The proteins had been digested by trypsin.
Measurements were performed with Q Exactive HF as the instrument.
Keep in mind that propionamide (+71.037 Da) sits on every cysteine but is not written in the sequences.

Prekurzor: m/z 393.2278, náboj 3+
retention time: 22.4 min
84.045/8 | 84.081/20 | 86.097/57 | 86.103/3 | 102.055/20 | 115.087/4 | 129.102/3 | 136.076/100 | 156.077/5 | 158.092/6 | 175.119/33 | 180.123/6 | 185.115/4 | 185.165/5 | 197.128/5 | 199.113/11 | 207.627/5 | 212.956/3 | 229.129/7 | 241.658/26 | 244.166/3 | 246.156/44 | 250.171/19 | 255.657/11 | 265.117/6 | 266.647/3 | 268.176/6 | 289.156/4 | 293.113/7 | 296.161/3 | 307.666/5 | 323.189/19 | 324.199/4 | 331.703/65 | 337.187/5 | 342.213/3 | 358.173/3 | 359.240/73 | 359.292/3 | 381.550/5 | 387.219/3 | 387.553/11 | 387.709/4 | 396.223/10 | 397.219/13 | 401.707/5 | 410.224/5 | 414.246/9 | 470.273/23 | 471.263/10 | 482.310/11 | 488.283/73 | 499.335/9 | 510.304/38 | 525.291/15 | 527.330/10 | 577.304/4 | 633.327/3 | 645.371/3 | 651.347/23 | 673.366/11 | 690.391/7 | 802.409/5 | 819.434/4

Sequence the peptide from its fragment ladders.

Precursor m/z 393.2278, charge 3+, neutral mass 1176.662 Da.

Take water plus a proton (19.018) as the start and read the y series from the C-terminus:
y1 175.119: +156.101 = R
y2 246.156: +71.037 = A
y3 359.240: +113.084 = L/I
y4 488.283: +129.043 = E
y5 651.347: +163.064 = Y
MH+ minus the last y ion: 526.32 = an unresolved gap

b series | from N-terminus | start H+ (1.007):
b? 414.246: +413.239 = an unresolved gap
b? 527.330: +113.084 = L/I
b? 690.391: +163.061 = Y
b? 819.434: +129.043 = E
Beyond the last b ion, up to the whole peptide (MH+, less water): 340.22 = an unresolved gap

Sequence with mass gaps: <413.239>LYELAR. Each L may be isoleucine.

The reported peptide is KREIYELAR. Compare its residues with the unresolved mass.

413.239: KRE, 413.239 by calculation
Whole peptide: calculated 1176.662 Da, measured 1176.662.

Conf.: 99%
Fragment annotation: 136.076 imm. Y, 359.240 y3, 488.283 y4, 86.097 imm. L/I, 246.156 y2, 510.304 b4-NH3, 175.119 y1, 651.347 y5, 470.273 y4-H2O, 102.055 imm. E, 84.081 imm. K-NH3, 525.291 y8^2, 397.219 b3-NH3, 387.553 precursor-NH3^3, 673.366 b5-NH3, 255.657 b4-NH3^2, 199.113 b3-NH3^2, 527.330 b4, 499.335 a4, 414.246 b3, 84.045 imm. E-H2O, 229.129 y2-NH3, 293.113 internal YE, 690.391 b5, 268.176 b2-NH3, 158.092 y1-NH3, 265.117 internal YE-CO, 180.123 y3^2, 401.707 b6-NH3^2, 802.409 b6-NH3, 207.627 b3^2, 337.187 b5-NH3^2, 410.224 b6^2, 819.434 b6, 342.213 y3-NH3